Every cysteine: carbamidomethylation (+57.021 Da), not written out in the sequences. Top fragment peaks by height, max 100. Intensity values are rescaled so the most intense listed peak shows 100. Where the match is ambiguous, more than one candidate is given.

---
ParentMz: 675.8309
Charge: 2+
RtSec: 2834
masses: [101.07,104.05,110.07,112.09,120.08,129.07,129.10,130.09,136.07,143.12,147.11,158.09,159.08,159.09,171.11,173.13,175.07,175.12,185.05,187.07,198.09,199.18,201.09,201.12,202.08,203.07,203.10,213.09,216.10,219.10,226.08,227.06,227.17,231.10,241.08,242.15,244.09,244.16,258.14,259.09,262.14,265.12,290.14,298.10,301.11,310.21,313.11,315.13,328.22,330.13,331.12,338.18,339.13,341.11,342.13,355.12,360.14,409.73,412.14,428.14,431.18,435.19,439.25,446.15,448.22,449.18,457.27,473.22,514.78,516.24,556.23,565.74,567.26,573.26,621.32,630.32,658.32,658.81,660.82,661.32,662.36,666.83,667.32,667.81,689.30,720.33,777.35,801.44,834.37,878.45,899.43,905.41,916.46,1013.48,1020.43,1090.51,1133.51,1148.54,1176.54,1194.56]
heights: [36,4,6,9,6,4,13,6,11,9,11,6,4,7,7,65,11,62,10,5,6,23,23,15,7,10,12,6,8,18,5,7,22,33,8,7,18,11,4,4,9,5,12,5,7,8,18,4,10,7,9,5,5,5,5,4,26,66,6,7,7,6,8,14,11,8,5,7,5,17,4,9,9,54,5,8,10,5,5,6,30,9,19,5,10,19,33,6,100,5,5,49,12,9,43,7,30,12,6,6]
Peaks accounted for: y1 +R 175.12; y2 +Y 338.18; y5 +PIN 662.36; y6^2 +R 409.73; b2 +SI 201.12; b3 +G 258.14; b6 +CDR 689.30; b8 +PI 899.43; b9 +N 1013.48; b10 +Y 1176.54; y1-NH3 158.09; y3-NH3 435.19; y6-NH3 801.44; y7-NH3 916.46; y9-NH3 1133.51; y9-NH3^2 567.26; a2 173.13; a10 1148.54; parent-H2O^2 666.83; parent-NH3^2 667.32; immonium R-NH3 112.09; immonium Y 136.07
Proposed sequence: SIGCDRPINYR [0.99]
Modified residues: only the fixed ones
Molecular formula: C56H91N19O18S
Calculated mass: 1349.6510 Da
Intensity explained: 29%
Backbone bonds with an ion: 7 of 10
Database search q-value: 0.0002
Species: Mus musculus
Precursor neutral mass: 1349.647 Da
Order taken from the database: S1-I2, C4-D5, P7-I8
Another precursor seems to contribute: DSQDAGGFGPEDR, 2+, precursor 675.78. Ions: b2 203.07; y2 290.14; b3 331.12; b4 446.15; y4 516.24; y5 573.26; y6 720.33; y7 777.35; y8 834.37; y9 905.41; y10 1020.43

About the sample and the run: Sample origin: Mus musculus. Conditions of this sample: genotype: wild type. Digestion: trypsin. For these measurements the instrument was Q Exactive Plus and fragmentation was done by HCD.